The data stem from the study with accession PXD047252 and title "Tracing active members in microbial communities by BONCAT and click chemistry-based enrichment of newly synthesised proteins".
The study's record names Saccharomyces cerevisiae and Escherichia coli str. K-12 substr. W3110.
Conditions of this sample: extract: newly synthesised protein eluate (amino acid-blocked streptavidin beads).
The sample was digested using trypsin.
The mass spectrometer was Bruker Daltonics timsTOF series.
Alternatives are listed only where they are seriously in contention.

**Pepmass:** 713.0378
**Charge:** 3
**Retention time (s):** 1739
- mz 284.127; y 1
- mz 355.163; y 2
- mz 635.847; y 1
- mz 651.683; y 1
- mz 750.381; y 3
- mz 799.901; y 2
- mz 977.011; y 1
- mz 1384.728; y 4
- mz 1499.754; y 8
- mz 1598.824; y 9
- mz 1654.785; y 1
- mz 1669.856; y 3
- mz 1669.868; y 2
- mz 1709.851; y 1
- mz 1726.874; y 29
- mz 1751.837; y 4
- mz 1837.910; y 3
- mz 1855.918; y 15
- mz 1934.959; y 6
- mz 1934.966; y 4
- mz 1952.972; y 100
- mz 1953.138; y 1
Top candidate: AIPEGAVDNGQLRDVNEAIR, 0.90
Precursor mass error: -0.4 ppm; Bonds covered: 8 of 19; From protein: Ketol-acid reductoisomerase (NADP(+)) (ilvC, P05793); Location: 447-466; Observed mass: 2136.092 Da; Order not shown by the fragments: A1-I2, G10-R20
Peak annotations: 355.163 [PEGA internal], 635.847 [y11^2+], 750.381 [y13^2+], 1384.728 [y12], 1499.754 [y13], 1598.824 [y14], 1669.856 [y15], 1709.851 [y16-17], 1726.874 [y16], 1837.910 [y17-18], 1855.918 [y17], 1934.966 [y18-18], 1952.972 [y18]